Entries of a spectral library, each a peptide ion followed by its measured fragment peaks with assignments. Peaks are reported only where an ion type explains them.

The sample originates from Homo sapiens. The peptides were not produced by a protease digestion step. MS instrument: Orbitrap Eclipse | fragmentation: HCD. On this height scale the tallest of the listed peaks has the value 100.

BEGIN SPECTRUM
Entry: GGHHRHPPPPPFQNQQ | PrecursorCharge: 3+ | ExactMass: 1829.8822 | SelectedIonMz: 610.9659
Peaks
120.080	21.35 Imm-F;
130.049	28.33 y1-NH3;
147.076	44.83 y1;
243.110	17.55 internal QN;
257.125	23.27 y2-H2O;
258.109	28.97 y2-NH3;
341.667	14.82 b6++;
372.153	14.75 y3-NH3;
390.195	35.76 b7++;
438.723	57.72 b8++;
487.250	74.62 b9++;
535.773	48.05 b10++;
545.274	34.54 b5;
584.293	32.76 b11++;
657.833	74.36 b12++;
682.331	100.00 b6;
721.866	54.44 b13++;
722.363	60.51 b13++ iso1;
778.888	47.60 b14++;
779.385	69.25 b7;
842.907	17.80 b15++;
876.437	19.84 b8;
973.482	17.51 b9
END SPECTRUM
Confidence in the match: 0.98

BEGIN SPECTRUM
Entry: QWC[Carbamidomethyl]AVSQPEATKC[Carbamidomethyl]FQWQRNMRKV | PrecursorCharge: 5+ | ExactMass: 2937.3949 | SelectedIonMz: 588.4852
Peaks
199.106	7.90 internal PE-CO;
216.097	8.24 internal SQ;
227.102	8.82 internal PE;
315.147	5.14 b2;
458.154	11.38 b3-NH3;
475.179	9.47 b3;
528.208	8.75 b4-H2O;
546.218	21.80 b4;
559.299	4.85 y8++;
618.316	6.62 y14+++;
627.268	5.45 b5-H2O;
645.283	11.19 b5;
661.337	8.31 y15+++;
693.686	100.00 y16+++;
714.312	6.56 b6-H2O;
765.389	6.07 y18+++;
776.882	12.72 y11++;
840.930	8.97 y12++;
891.456	11.90 y13++;
926.974	17.44 y14++;
927.470	23.85 y14++ iso1;
991.483	11.68 y15++;
1040.015	12.52 y16++
END SPECTRUM
Confidence in the match: 0.99

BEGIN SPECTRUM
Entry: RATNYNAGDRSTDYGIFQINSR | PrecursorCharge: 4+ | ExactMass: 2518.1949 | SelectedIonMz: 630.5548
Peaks
120.081	35.38 Imm-F;
136.076	13.18 Imm-Y;
165.103	5.03 b3++;
175.119	3.48 y1;
245.126	2.19 y2-NH3;
262.152	3.80 y2;
276.138	12.82 internal FQ;
300.169	3.94 y5-H2O++;
359.172	5.17 y3-NH3;
374.199	2.79 y6-NH3++;
376.198	20.06 y3;
382.711	10.19 y6++;
443.244	4.53 b4;
489.285	44.19 y4;
599.343	3.20 y5-H2O;
600.320	12.73 y5-NH3;
606.305	5.34 b5;
617.346	38.99 y5;
626.309	2.87 p-NH3++++;
702.830	2.46 b13-H2O++;
703.321	9.05 b6-NH3;
711.832	53.66 b13++;
720.364	2.58 b6;
747.385	7.57 y6-NH3;
764.416	53.86 y6;
793.366	5.82 b14++;
793.866	7.69 b14++ iso1;
813.367	5.32 b15-NH3++;
821.875	100.00 b15++;
856.406	4.14 y15-NH3++;
869.910	2.19 b16-NH3++;
878.420	60.01 b16++;
951.952	9.81 b17++;
963.447	5.78 b9;
1015.977	6.99 b18++
END SPECTRUM
Confidence in the match: 0.99

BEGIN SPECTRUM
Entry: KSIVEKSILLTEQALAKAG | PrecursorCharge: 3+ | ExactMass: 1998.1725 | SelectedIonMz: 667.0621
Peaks
275.169	64.77 y3;
346.213	33.70 y4;
443.278	34.84 b8++;
530.323	58.39 y6;
539.316	35.60 b5-H2O;
557.326	39.12 b5;
658.379	78.69 y7;
685.427	40.97 b6;
770.961	47.73 b14++;
787.446	46.42 y8;
827.480	37.00 b15++;
888.477	100.00 y9;
936.029	33.50 y18++;
1001.571	39.29 y10
END SPECTRUM
Confidence in the match: 0.99

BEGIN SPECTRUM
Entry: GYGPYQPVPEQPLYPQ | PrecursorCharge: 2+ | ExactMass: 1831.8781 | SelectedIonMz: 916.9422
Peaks
130.048	4.84 y1-NH3;
136.074	6.50 Imm-Y;
147.075	18.97 y1;
183.148	4.23 internal PL-CO;
211.144	3.79 internal PL;
226.117	2.53 y2-H2O;
227.102	11.07 y2-NH3;
233.128	3.96 internal PY-CO;
244.128	100.00 y2;
261.124	2.61 internal PY;
318.145	2.47 internal YGP;
355.161	14.94 internal PEQ;
374.211	2.16 internal PLY;
389.181	6.73 y3-H2O;
407.193	7.52 y3;
510.236	1.68 a5;
538.231	2.59 b5;
551.286	3.01 internal PVPEQ;
565.302	3.57 internal PEQPL;
617.325	5.03 y5;
648.283	1.50 b6-H2O;
649.274	1.96 b6-NH3;
666.293	3.35 b6;
728.364	9.33 y6-NH3;
844.404	2.90 b8-H2O;
862.414	12.77 b8;
971.500	3.95 y8;
1088.512	2.48 b10;
1199.543	1.56 b11-NH3;
1216.559	8.09 b11;
1426.718	3.31 b13;
1571.774	1.57 b14-H2O;
1572.725	3.27 b14-NH3;
1589.761	8.14 b14
END SPECTRUM
Confidence in the match: 0.99

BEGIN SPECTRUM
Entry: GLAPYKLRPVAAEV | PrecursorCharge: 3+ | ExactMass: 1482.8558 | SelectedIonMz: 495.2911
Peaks
136.074	18.11 Imm-Y;
143.116	55.50 a2;
171.111	59.50 b2;
229.115	25.46 y2-H2O;
389.212	8.82 internal PYK;
484.252	9.16 b5-H2O;
498.798	58.26 b9++;
548.328	8.99 b10++;
583.848	22.75 b11++;
584.349	26.16 b11++ iso1;
619.369	51.14 b12++;
657.373	8.79 y12++;
683.889	100.00 b13++;
854.493	7.34 y8;
899.536	16.07 b8;
996.580	33.19 b9
END SPECTRUM
Confidence in the match: 0.99